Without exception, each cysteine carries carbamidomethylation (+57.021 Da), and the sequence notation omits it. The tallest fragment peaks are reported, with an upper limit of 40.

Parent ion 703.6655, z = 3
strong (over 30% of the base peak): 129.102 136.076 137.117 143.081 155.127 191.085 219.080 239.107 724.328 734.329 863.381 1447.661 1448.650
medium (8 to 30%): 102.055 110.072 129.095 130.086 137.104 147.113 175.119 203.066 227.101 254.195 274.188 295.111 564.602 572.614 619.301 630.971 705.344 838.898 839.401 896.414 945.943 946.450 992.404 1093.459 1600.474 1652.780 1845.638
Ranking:
  SMVN[Deamidated]TKPEKTEEDSEEVR	99%
Mods: deamidation on N4
Molecular formula: C85H141N23O37S
Precursor error: +7.9 ppm
Explained intensity: 49%
Source protein: Hsp90 co-chaperone Cdc37 (CDC37, Q16543)
Location: 127-144
Order not shown by the fragments: S1-M2, T5-K6, P7-K9, S14-E16
Assigned peaks: y(1) 175.119, y(2) 274.188, y(5) 619.301, y(6) 734.329, y(7) 863.381, y(8) 992.404, y(9) 1093.459, y(12) 1447.661, y(12) 2+ 724.328, y(14) 2+ 838.898, y(15) 2+ 896.414, y(16) 2+ 945.943, y(16) 3+ 630.971, b(2) 219.080, a(2) 191.085, internal DS 203.066, internal PE 227.101, Imm-E 102.055, y(14) 2+ isotope 839.401, y(16) 2+ isotope 946.450

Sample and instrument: Organism: Homo sapiens. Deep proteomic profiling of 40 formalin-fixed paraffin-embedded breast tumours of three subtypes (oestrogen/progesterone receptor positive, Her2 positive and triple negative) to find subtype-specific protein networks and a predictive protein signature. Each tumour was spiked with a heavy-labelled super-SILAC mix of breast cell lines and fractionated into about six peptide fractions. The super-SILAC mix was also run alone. Sample details: material: breast tumour tissue (FFPE) spiked with super-SILAC mix. Enzymatic digestion was performed using trypsin. The fragments were produced by HCD.